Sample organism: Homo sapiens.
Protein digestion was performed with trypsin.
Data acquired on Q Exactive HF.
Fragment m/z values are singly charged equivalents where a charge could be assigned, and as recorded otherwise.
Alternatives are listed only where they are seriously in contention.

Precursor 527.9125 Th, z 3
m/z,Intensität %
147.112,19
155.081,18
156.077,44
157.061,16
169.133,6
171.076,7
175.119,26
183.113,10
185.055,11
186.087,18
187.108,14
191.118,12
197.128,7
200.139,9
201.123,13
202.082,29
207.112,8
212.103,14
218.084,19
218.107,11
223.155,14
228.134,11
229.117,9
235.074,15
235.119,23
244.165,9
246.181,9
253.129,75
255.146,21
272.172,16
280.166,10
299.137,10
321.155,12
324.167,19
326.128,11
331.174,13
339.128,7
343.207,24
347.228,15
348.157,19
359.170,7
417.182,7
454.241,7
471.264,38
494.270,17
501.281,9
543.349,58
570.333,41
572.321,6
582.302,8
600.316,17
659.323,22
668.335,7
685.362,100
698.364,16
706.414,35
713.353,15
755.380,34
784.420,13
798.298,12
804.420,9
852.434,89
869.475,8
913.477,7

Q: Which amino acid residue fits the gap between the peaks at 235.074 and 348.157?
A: A difference of 113.083 is observed; it matches leucine or isoleucine (L/I), residue mass 113.084.

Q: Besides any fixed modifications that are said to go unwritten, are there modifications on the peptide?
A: Yes. Reportable: oxidation on M1 and oxidation on M6.

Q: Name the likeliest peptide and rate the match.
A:
- M[Oxidation]SLSSM[Oxidation]EVDVQAPR: 99%

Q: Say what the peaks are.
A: 171.076 is b2-CH4SO+, 175.119 is y1+, 235.074 is b2+, 255.146 is y2-NH3+, 272.172 is y2+, 343.207 is y3+, 348.157 is b3+, 417.182 is b4-H2O+, 454.241 is y4-NH3+, 471.264 is y4+, 570.333 is y5+, 668.335 is y6-NH3+, 685.362 is y6+, 784.420 is y7+, 798.298 is b7+, 913.477 is y8+

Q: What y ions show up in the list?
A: y1, y2, y3, y4, y5, y6, y7 and y8.

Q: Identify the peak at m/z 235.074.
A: m/z 235.074 is identified as b2+, representing the first 2 residues (MS), charge 1+.